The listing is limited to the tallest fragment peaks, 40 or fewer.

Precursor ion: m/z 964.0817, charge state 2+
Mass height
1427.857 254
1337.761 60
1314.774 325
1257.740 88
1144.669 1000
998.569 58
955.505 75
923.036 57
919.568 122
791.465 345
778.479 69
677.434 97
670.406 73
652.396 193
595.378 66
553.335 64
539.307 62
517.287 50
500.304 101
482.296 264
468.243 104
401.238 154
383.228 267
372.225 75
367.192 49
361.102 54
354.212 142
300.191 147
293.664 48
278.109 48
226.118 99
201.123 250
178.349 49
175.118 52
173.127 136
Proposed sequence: SLVTVLGIPQKPIITGYK, probability 99%
Modifications: none
Monoisotopic mass: 1926.1554 Da
Precursor error: -3.4 ppm
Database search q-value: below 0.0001
Source protein: Cell adhesion molecule 3 (CADM3, Q8N126)
Organism: Homo sapiens
Residues whose order the peaks leave open: S1-L2, P9-Q10, P12-I14, G16-K18
Labelled peaks:
1144.669 y10+
791.465 y7+
1314.774 y12+
383.228 b4-H2O+
482.296 b5-H2O+
1427.857 y13+
201.123 b2+
652.396 b7-H2O+
401.238 b4+
300.191 b3+
354.212 int PQK
173.127 a2+
919.568 y8+
468.243 y4+
500.304 b5+
226.118 int PQ
677.434 int PQKPII
1257.740 y11+
670.406 b7+
595.378 b6-H2O+
367.192 y3+

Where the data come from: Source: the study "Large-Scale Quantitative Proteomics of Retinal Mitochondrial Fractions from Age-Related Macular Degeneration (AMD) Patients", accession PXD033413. The sample was obtained from Homo sapiens. Enzyme: trypsin. MS used: Orbitrap Fusion Lumos.